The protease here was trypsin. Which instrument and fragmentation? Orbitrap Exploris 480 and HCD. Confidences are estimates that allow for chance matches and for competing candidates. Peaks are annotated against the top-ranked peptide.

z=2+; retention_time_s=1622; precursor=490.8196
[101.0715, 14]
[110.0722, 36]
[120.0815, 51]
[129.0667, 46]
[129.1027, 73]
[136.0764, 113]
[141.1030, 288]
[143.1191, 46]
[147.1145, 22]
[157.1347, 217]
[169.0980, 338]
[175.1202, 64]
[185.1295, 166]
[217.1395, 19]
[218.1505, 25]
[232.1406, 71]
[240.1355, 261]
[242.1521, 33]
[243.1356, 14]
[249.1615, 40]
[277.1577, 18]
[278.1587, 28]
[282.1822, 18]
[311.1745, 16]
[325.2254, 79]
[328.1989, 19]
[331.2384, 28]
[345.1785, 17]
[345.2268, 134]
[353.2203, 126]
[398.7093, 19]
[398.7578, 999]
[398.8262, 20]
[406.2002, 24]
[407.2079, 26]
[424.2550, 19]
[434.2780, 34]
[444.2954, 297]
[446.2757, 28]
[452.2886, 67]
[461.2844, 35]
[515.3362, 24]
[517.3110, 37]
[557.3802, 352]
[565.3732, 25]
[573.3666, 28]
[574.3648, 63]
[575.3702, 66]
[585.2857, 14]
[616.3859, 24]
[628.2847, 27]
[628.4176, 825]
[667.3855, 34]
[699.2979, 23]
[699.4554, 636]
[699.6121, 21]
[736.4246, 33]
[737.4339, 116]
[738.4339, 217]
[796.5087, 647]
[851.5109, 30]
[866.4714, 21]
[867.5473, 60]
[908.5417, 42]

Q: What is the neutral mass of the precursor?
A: 979.625 Da, which is the difference m/z − 1.00728 multiplied by 2.

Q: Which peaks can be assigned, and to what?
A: 175.12 is y1 | 232.14 is y2 | 345.23 is y3 | 444.30 is y4 | 557.38 is y5 | 628.42 is y6 | 699.46 is y7 | 796.51 is y8 | 398.76 is y8++ | 867.55 is y9 | 434.28 is y9++ | 185.13 is b2 | 282.18 is b3 | 353.22 is b4 | 424.26 is b5 | 328.20 is y3-NH3 | 157.13 is a2 | 325.23 is a4 | 141.10 is int AP-CO | 169.10 is int AP | 240.14 is int APA | 311.17 is int APAA | 452.29 is int PAALV | 565.37 is int PAALVL

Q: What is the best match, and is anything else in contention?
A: IAPAALVLGR
Match probability: 99%

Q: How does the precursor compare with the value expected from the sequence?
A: Taking 490.8162 as the calculated m/z, the error equals +6.9 ppm.